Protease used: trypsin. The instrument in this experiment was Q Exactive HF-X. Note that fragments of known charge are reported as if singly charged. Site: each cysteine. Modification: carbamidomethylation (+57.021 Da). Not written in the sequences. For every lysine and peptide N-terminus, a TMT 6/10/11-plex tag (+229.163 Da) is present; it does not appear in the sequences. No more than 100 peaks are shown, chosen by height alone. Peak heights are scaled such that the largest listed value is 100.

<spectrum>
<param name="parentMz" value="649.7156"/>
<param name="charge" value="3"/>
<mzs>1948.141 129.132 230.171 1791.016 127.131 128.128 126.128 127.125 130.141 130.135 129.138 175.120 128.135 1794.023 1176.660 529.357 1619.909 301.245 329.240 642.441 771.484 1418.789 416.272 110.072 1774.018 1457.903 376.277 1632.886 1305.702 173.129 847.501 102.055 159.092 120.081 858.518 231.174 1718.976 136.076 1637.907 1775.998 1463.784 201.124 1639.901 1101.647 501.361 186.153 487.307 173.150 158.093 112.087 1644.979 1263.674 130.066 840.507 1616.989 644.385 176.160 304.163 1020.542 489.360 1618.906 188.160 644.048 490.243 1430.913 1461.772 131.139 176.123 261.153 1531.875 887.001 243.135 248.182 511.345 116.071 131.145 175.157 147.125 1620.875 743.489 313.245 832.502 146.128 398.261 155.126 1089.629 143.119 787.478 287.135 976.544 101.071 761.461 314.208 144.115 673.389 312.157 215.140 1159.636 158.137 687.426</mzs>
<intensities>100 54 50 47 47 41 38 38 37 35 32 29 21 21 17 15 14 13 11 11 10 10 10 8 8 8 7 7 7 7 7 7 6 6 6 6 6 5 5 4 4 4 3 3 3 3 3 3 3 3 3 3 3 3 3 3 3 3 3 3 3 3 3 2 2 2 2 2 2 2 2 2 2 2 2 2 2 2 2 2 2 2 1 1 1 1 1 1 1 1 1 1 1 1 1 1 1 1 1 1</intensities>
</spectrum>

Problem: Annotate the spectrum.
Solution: 175.120: y1 +R, 304.163: y2 +E, 490.243: y3 +W, 847.501: y4 +K, 976.544: y5 +E, 1089.629: y6 +L, 1176.660: y7 +S, 1305.702: y8 +E, 1418.789: y9 +L, 1531.875: y10 +I, 1618.906: y11 +S, 329.240: b1 +V, 416.272: b2 +S, 529.357: b3 +I, 642.441: b4 +L, 771.484: b5 +E, 858.518: b6 +S, 1457.903: b9 +LEK, 158.093: y1-17, 287.135: y2-17, 1159.636: y7-17, 398.261: b2-18, 511.345: b3-18, 840.507: b6-18, 301.245: a1, 501.361: a3, 743.489: a5, 644.048: precursor-17(3+), 314.208: int. SIL, 673.389: int. EKW, 687.426: int. SLEK, 102.055: immonium E, 112.087: immonium R-17, 159.092: immonium W, 230.171: intact tag, 126.128: reporter, 127.125: reporter, 127.131: reporter, 128.128: reporter, 128.135: reporter, 129.132: reporter, 129.138: reporter, 130.135: reporter, 130.141: reporter, 131.139: reporter, 131.145: reporter, 176.123: y1+i, 231.174: intact tag+i, 644.385: precursor-17(3+)+i

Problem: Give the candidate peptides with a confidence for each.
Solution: VSILESLEKWER
Estimated probability: 99%
Other candidates: n/a

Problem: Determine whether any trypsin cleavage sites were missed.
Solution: Missed after K9; count 1.

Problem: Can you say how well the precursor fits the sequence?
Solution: The error is +0.4 ppm relative to the theoretical m/z of 649.7154.

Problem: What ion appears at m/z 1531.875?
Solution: mz=1531.875; ion=y10; description=the last 10 residues (ILESLEKWER), charge 1+

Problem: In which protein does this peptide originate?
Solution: cAMP-dependent protein kinase type I-beta regulatory subunit (PRKAR1B, P31321), residues 253 to 264.